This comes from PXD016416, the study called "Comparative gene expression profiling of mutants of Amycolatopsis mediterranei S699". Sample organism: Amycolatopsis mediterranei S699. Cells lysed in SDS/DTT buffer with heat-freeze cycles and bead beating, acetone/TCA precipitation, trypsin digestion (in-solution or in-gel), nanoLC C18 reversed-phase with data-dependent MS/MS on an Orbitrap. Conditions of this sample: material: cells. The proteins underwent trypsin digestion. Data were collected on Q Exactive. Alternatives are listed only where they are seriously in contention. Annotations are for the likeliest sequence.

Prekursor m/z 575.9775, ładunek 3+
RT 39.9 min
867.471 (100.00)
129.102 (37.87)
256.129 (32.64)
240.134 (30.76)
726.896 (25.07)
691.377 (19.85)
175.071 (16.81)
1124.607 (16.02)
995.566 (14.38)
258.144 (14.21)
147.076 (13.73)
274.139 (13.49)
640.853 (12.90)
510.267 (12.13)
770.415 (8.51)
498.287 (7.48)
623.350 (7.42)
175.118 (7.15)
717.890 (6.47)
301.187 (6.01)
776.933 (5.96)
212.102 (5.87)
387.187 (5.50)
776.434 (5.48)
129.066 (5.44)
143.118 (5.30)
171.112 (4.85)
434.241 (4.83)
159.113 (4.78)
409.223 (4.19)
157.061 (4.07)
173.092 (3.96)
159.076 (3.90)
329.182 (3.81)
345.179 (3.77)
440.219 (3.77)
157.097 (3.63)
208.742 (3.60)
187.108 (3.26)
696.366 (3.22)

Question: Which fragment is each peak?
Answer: [(175.12, "y(1)"), (409.22, "y(3)"), (510.27, "y(4)"), (623.35, "y(5)"), (770.42, "y(6)"), (867.47, "y(7)"), (434.24, "y(7)++"), (995.57, "y(8)"), (498.29, "y(8)++"), (1124.61, "y(9)"), (640.85, "y(11)++"), (691.38, "y(12)++"), (726.90, "y(13)++"), (776.43, "y(14)++"), (175.07, "b(2)"), (274.14, "b(3)"), (345.18, "b(4)"), (717.89, "y(13)-H2O++"), (157.06, "b(2)-H2O"), (256.13, "b(3)-H2O"), (147.08, "a(2)"), (129.10, "internal GV-CO"), (143.12, "internal VA-CO"), (157.10, "internal GV"), (159.08, "internal TG"), (159.11, "internal SV-CO"), (171.11, "internal VA"), (173.09, "internal AT"), (187.11, "internal SV"), (240.13, "internal EK-H2O"), (258.14, "internal EK"), (329.18, "internal VATG"), (387.19, "internal TGVE"), (776.93, "y(14)++ M+1")]

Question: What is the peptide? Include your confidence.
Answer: SSVATGVEKPFLTAYR
Reliability: high
Other contenders: n/a

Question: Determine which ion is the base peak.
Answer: The ion observed at m/z 867.471 is y(7). It represents the last 7 residues (PFLTAYR), charge 1+.

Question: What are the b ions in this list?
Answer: b2, b3 and b4.